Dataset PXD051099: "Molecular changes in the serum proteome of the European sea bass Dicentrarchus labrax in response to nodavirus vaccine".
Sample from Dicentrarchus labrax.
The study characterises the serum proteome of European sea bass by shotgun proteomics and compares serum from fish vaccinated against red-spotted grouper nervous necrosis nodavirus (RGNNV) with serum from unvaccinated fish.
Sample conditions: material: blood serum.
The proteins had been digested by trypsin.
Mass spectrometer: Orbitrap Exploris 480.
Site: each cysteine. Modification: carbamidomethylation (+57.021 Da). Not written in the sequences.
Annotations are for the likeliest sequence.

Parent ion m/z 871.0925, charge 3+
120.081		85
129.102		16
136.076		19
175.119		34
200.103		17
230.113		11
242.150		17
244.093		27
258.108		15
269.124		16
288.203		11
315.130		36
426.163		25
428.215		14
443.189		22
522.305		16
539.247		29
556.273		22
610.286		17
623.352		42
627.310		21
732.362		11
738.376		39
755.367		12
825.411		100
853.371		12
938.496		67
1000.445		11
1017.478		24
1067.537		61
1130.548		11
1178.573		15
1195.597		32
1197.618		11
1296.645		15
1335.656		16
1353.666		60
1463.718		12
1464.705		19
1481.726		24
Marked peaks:
175.119  y1
288.203  y2
522.305  y4
623.352  y5
738.376  y6
825.411  y7
938.496  y8
1067.537  y9
1195.597  y10
1296.645  y11
1353.666  y12
1481.726  y13
244.093  b2
315.130  b3
443.189  b4
556.273  b5
627.310  b6
755.367  b7
1130.548  b10
1178.573  y10-NH3
1335.656  y12-H2O
1463.718  y13-H2O
1464.705  y13-NH3
732.362  y13-H2O²⁺
426.163  b4-NH3
539.247  b5-NH3
610.286  b6-NH3
853.371  b8-NH3
1000.445  b9-NH3
200.103  int. AQ
230.113  int. TQ
242.150  int. QL
258.108  int. QE
428.215  int. DAQL
120.081  imm. F
Assignment: QDAQLAQDFIQGTQELSDTSFIR [very strong]
Mods: none
Theoretical neutral mass: 2610.2562 Da
Intensity explained: 92%
Bond coverage: 18 of 22
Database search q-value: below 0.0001
Source protein: Angiotensinogen (agt, A0A8C4E112)
Residues: 191-213
Taxon: Dicentrarchus labrax
Neutral mass: 2610.256 Da